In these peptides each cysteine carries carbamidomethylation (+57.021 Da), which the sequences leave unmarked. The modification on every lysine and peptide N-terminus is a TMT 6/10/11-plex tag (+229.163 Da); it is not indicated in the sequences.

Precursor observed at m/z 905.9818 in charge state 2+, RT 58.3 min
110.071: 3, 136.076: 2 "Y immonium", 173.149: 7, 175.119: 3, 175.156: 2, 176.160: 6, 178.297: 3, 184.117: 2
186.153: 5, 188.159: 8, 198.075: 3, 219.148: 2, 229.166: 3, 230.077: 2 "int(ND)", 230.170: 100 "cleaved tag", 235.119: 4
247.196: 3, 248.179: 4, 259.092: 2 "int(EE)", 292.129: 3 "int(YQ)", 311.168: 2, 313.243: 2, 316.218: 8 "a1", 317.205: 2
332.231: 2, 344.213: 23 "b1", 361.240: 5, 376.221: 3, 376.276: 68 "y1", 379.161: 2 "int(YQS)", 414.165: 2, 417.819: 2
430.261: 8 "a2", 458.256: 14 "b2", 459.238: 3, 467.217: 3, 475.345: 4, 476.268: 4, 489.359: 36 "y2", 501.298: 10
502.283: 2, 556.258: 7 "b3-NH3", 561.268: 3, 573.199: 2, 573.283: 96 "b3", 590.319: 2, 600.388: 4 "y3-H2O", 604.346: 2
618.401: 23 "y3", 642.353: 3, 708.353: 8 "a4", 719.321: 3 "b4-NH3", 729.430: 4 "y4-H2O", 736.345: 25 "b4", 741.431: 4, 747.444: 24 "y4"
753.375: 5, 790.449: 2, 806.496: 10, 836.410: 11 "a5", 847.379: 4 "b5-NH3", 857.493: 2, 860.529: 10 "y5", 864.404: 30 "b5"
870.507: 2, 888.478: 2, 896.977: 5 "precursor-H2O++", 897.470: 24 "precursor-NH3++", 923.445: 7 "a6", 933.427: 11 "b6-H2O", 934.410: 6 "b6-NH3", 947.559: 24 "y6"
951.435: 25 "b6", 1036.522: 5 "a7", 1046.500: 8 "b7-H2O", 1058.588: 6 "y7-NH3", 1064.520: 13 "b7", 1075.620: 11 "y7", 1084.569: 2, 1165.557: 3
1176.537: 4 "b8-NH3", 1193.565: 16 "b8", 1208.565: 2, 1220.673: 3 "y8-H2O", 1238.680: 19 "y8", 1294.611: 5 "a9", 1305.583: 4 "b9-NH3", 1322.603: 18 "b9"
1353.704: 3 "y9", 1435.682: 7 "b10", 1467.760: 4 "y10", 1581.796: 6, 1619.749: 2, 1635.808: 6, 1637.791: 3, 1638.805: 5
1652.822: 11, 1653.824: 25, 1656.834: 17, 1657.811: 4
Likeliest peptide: NNDYQSIEELK
Estimated confidence: very strong
Modifications: only the fixed ones | Formula: C73[13C]8H129N17[15N]2O27 | Monoisotopic mass: 1809.9514 Da | Share of listed intensity explained: 77% | Bonds covered: 10 of 10 | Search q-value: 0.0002 | Precursor neutral mass: 1809.949 Da | Order not fixed by the main ion series: none

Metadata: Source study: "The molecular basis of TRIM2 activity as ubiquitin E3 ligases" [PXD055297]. Organisms in this study: Homo sapiens and Mus musculus. Proteins were digested with trypsin. The method of fragmentation was HCD.